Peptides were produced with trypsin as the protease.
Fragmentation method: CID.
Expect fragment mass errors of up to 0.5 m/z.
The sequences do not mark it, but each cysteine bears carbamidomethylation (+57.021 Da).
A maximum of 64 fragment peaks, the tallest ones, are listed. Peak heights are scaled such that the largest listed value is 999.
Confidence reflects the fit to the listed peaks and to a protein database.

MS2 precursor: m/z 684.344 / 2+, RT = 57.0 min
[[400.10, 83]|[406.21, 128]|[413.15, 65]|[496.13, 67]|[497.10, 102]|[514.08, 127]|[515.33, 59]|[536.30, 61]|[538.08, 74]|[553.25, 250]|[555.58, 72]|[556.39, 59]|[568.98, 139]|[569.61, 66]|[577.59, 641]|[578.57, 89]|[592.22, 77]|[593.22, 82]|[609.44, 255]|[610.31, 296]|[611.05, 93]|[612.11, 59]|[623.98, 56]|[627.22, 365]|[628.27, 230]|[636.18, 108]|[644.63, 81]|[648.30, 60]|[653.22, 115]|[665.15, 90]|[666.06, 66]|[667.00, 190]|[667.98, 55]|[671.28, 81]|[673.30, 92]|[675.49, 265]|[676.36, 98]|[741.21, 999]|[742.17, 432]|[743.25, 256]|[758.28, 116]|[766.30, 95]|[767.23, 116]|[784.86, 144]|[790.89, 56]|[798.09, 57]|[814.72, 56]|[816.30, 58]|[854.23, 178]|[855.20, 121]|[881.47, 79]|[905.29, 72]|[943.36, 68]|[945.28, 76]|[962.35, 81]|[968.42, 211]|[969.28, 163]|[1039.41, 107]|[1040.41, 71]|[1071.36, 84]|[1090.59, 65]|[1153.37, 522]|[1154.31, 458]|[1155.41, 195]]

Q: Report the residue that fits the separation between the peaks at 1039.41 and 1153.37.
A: Delta = 113.96; match: asparagine (N) (residue mass 114.04).

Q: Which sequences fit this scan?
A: TINANIGMFGAMK
P(correct): 0.99

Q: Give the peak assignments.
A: 406.21: y4; 553.25: y5; 741.21: y7; 854.23: y8; 968.42: y9; 1039.41: y10; 1153.37: y11; 577.59: y11^2; 400.10: b4; 514.08: b5; 627.22: b6; 962.35: b9; 1090.59: b11; 496.13: b5-18; 497.10: b5-17; 610.31: b6-17; 945.28: b9-17; 675.49: parent-18^2; 742.17: y7 iso1; 855.20: y8 iso1; 969.28: y9 iso1; 1040.41: y10 iso1; 1154.31: y11 iso1

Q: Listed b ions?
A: b4, b5, b6, b9 and b11.

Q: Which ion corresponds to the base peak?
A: m/z: 741.21 | Ion: y7 | Description: the last 7 residues (GMFGAMK), charge 1+